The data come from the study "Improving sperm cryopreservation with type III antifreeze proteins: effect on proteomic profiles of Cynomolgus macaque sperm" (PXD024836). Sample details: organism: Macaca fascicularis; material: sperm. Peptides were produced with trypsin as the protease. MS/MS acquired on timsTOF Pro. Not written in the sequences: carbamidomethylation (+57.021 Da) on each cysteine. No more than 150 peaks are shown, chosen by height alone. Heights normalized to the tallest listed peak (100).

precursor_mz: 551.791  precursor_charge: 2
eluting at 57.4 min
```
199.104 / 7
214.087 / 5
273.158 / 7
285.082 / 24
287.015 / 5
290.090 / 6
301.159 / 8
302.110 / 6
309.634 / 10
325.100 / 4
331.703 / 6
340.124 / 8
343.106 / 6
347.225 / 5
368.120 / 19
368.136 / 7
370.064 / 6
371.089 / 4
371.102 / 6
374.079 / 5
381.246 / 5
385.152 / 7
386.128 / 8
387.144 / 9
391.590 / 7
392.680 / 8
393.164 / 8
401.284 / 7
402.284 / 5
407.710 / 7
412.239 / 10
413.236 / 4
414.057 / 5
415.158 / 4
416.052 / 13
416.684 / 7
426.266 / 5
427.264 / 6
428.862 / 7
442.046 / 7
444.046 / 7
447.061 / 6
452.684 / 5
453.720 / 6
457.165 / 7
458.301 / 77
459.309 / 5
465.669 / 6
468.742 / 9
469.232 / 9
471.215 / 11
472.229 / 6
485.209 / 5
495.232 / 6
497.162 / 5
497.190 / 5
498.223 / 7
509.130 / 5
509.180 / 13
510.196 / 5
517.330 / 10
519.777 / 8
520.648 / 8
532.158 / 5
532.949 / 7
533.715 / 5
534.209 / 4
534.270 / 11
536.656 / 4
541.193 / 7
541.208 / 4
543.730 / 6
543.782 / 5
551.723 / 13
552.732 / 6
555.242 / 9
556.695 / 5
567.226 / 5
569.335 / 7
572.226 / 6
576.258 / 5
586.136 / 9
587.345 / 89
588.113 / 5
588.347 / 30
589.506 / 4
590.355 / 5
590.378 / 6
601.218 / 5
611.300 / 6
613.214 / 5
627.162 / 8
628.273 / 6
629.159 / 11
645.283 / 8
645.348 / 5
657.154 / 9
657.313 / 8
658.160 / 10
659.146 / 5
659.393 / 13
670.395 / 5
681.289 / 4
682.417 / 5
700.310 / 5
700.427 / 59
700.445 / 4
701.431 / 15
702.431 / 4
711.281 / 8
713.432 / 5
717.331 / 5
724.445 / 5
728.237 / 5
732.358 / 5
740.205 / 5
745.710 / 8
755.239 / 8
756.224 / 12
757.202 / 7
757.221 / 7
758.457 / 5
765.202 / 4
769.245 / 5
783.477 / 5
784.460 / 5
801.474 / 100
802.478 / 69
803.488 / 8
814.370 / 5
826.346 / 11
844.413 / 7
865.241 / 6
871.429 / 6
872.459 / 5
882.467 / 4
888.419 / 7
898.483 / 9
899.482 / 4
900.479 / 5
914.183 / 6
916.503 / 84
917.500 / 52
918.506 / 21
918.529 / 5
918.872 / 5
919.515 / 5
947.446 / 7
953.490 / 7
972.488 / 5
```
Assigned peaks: 302.110: b2 | 385.152: b3-H2O | 401.284: y3 | 413.236: IEGL internal | 458.301: y4 | 498.223: b4-H2O | 569.335: y5-H2O | 587.345: y5 | 588.347: y5 M+1 | 645.283: b5 | 682.417: y6-H2O | 700.427: y6 | 701.431: y6 M+1 | 702.431: y6 M+2 | 784.460: y7-NH3 | 801.474: y7 | 802.478: y7 M+1 | 803.488: y7 M+2 | 898.483: y8-H2O | 899.482: y8-H2O M+1 | 900.479: y8-H2O M+2 | 916.503: y8 | 917.500: y8 M+1 | 918.506: y8 M+2 | 919.515: y8 M+3
Proposed peptide: WDTIEGLIR (prob. 0.99)
Mods: none; Molecular formula: C50H79N13O15; Cleavages seen: 6 of 8; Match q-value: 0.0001; Residues the ladder does not order: L7-R9